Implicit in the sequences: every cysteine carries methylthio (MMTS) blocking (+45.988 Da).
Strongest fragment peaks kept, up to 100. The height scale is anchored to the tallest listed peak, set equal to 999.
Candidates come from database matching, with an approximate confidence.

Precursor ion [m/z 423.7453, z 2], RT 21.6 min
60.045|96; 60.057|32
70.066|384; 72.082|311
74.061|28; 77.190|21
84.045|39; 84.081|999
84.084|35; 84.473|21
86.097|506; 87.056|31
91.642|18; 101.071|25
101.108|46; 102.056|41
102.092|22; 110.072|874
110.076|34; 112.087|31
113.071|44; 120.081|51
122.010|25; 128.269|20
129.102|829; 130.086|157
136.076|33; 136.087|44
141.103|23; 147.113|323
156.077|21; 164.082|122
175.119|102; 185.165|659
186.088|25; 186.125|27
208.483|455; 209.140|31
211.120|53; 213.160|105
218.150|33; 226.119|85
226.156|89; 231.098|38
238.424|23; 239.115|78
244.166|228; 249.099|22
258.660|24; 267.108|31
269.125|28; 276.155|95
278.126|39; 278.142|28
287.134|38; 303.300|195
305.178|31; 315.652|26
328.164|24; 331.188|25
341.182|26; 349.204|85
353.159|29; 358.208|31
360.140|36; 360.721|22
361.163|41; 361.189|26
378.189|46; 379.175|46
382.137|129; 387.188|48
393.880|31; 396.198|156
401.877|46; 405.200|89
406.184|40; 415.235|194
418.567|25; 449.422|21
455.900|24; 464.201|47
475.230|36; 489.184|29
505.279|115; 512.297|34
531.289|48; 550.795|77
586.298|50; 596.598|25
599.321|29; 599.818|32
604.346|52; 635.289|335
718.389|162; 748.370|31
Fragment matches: [(147.113, "y1 +K"), (244.166, "y2 +P"), (358.208, "y3 +N"), (505.279, "y4 +F"), (604.346, "y5 +V"), (718.389, "y6 +N"), (129.102, "y1-H2O"), (130.086, "y1-NH3"), (226.156, "y2-H2O"), (341.182, "y3-NH3"), (226.119, "b2-NH3"), (586.298, "b5-NH3"), (101.108, "a1"), (415.235, "p-NH3^2"), (361.189, "internal-NVF"), (475.230, "internal-NVFN"), (70.066, "immonium P"), (72.082, "immonium V"), (84.081, "immonium K-NH3"), (87.056, "immonium N"), (120.081, "immonium F")]
Ranked matches: {"KNVFNPK": "99%"}
Calculated mass: 845.4759 Da | Error: +0.1 ppm | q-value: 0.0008 | Protein's organism: Mus musculus | Measured neutral mass: 845.476 Da | Residues whose order the peaks leave open: none

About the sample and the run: Organism of origin: Mus musculus. Sample conditions: strain: TSGFP trophoblast stem cell line; material: trophoblast stem cells; genotype: Tbl1x-3xFlag overexpression; treatment: PD0325901; dose: 3 µM; extract: anti-FLAG co-immunoprecipitation of nuclear extract, on-bead digest; method: Q Exactive HF. Peptides were generated by digestion with trypsin. The experiment used HCD for fragmentation.